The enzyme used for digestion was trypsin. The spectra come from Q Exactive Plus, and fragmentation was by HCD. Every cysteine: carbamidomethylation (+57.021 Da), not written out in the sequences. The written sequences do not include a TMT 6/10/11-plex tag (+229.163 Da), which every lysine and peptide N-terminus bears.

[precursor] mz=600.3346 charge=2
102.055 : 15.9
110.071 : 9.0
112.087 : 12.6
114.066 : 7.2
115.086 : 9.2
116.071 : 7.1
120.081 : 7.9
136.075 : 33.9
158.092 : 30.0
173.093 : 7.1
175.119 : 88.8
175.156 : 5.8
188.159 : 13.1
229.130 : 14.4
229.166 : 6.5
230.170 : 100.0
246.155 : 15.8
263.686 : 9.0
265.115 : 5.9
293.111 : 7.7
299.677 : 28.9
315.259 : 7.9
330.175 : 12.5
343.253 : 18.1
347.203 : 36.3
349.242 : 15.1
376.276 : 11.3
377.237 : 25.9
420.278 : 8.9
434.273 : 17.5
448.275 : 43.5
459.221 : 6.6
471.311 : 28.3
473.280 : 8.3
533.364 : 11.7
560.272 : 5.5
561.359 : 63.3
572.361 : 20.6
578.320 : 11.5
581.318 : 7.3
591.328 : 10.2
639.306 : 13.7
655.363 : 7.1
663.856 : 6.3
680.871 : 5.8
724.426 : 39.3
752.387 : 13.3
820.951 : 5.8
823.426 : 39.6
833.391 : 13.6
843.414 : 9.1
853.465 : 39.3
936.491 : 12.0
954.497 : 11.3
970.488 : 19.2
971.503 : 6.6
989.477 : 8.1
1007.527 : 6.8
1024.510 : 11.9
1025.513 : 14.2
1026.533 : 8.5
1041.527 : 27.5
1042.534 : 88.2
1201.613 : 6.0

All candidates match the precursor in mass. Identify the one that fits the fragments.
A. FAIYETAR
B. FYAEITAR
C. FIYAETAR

Select A (FAIYETAR).

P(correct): 99%
Assignments: 230.170 is whole tag; 175.119 is y1; 561.359 is b3; 448.275 is b2; 823.426 is y7; 724.426 is b4; 853.465 is b5; 347.203 is y3; 136.075 is imm(Y); 158.092 is y1-NH3; 377.237 is b1; 102.055 is imm(E); 246.155 is y2; 349.242 is a1; 229.130 is y2-NH3; 639.306 is y5; 752.387 is y6; 112.087 is imm(R-NH3); 330.175 is y3-NH3; 936.491 is b6-H2O; 533.364 is a3; 591.328 is precursor-H2O++; 420.278 is a2; 120.081 is imm(F); 293.111 is YE internal; 173.093 is TA internal; 1007.527 is b7-H2O; 459.221 is y4-NH3